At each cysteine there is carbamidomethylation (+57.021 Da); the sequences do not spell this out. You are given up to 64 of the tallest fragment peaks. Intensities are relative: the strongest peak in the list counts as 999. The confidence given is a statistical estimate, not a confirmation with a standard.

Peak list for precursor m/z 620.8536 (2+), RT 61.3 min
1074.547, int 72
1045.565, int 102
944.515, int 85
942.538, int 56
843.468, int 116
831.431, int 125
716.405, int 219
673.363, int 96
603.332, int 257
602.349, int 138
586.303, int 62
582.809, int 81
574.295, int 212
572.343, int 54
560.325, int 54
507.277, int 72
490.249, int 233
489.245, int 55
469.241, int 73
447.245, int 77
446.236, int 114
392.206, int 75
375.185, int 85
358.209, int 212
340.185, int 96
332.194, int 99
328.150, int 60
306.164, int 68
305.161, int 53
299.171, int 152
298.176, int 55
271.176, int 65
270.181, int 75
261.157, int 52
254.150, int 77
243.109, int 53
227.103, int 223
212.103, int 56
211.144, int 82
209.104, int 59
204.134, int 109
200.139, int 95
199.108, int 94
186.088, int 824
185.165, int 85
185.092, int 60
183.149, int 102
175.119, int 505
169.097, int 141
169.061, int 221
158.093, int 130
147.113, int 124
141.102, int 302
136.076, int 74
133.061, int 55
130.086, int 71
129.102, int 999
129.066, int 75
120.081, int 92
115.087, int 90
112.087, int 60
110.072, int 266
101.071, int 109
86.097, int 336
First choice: GQIVGLVGANGAGK
Chance of being right: 0.99
Not ruled out: none found
Modifications: none
Elemental formula: C53H93N17O17
Backbone bonds with an ion: 9 of 13
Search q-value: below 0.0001
What each peak is: {"86.097": "imm(L/I)", "101.071": "imm(Q)", "129.102": "y1-H2O", "130.086": "y1-NH3", "147.113": "y1", "158.093": "a2", "169.061": "b2-NH3", "186.088": "b2", "204.134": "y2", "243.109": "int. GAN", "270.181": "int. IVG", "271.176": "a3", "299.171": "b3", "332.194": "y4", "446.236": "y5", "574.295": "y7", "673.363": "y8", "843.468": "y10", "942.538": "y11"}

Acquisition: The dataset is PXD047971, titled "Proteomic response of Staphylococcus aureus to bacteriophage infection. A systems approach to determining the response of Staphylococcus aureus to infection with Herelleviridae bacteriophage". The analysed material came from Staphylococcus aureus. For digestion, trypsin was used. Spectra were acquired on Q Exactive HF.